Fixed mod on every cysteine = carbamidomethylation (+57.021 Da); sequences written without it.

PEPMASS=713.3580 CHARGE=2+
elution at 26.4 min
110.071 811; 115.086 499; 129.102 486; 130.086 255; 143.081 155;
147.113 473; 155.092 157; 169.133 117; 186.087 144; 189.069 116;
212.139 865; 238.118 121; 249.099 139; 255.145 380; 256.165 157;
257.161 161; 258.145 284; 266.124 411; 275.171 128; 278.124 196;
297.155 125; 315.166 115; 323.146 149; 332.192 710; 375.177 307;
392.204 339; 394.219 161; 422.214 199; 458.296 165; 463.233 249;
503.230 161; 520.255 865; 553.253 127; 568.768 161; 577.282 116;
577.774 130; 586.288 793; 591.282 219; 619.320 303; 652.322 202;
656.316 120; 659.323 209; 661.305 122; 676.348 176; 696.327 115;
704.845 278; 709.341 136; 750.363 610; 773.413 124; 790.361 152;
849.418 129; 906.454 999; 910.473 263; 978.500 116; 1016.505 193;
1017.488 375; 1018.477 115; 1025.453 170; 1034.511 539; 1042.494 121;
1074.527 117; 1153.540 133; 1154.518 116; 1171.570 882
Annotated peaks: 906.454 = b_8 | 1171.570 = y_11 | 110.071 = imm H | 586.288 = y_11++ | 332.192 = y_3 | 750.363 = y_7 | 1034.511 = y_10 | 129.102 = y_1-H2O | 147.113 = y_1 | 266.124 = internal HQ | 255.145 = b_2 | 1017.488 = y_10-NH3 | 392.204 = b_3 | 375.177 = b_3-NH3 | 619.320 = y_6 | 258.145 = y_2-NH3 | 704.845 = precursor-NH3++ | 130.086 = y_1-NH3 | 463.233 = y_4 | 659.323 = b_6-NH3 | 422.214 = internal HQGV | 676.348 = b_6 | 503.230 = b_4-NH3 | 257.161 = y_2-H2O | 790.361 = b_7-NH3 | 323.146 = internal HQG | 186.087 = internal QG | 577.774 = y_11-NH3++ | 275.171 = y_2 | 238.118 = b_2-NH3 | 656.316 = y_12-NH3++ | 189.069 = internal GM | 577.282 = b_5 | 315.166 = y_3-NH3
Top hit: PR(+0.98)HQGVMVGMGQK, 0.99
Elemental formula: C59H100N20O17S2
Theoretical neutral mass: 1424.7017 Da
Mass error: -0.2 ppm
Explained intensity: 65%

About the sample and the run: Biological source: Homo sapiens. The sample: clinical group: histologically normal; time: adult; material: retina; extract: basic reversed-phase peptide fractionation; method: basic reversed-phase fractionation, LTQ Orbitrap Elite; fraction: 07. The proteins had been digested by trypsin. Fragment ions were generated by HCD.